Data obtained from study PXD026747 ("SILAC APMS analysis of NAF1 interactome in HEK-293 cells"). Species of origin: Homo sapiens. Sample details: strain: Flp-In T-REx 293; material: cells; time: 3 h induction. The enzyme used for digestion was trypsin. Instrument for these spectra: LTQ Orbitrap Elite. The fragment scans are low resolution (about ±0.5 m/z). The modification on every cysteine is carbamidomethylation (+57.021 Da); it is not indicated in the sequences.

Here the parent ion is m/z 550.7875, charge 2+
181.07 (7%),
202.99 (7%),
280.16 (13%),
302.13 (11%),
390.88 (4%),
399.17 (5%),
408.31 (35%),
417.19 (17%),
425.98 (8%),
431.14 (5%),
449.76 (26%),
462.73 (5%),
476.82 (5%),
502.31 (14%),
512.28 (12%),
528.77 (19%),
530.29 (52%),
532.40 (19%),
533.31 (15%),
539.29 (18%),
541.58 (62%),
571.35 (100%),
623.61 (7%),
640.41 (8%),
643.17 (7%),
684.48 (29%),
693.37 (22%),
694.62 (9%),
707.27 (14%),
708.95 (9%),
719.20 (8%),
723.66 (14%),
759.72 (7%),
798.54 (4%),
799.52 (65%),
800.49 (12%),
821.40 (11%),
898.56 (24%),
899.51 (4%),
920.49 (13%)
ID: SDVDLYQVR[Label:13C(6)]
Posterior probability: 0.99
Modified residues: a heavy SILAC label on R9
Molecular formula: C41[13C]6H75N13O17
Theoretical neutral mass: 1099.5605 Da
Error: -0.1 ppm
Explained intensity: 75%
Cleavages seen: 7 of 8
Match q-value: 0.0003
Protein match: 26S proteasome non-ATPase regulatory subunit 9 (PSMD9, O00233)
Position in protein: 65-73
Taxon: Homo sapiens
Observed mass: 1099.560 Da
Peaks accounted for: 181.07 y1; 202.99 b2; 280.16 y2; 302.13 b3; 399.17 b4-H2O; 408.31 y3; 417.19 b4; 449.76 y7++; 502.31 a5; 512.28 b5-H2O; 530.29 b5; 541.58 p-H2O++; 571.35 y4; 684.48 y5; 693.37 b6; 799.52 y6; 800.49 y6 isotope; 821.40 b7; 898.56 y7; 899.51 y7 isotope; 920.49 b8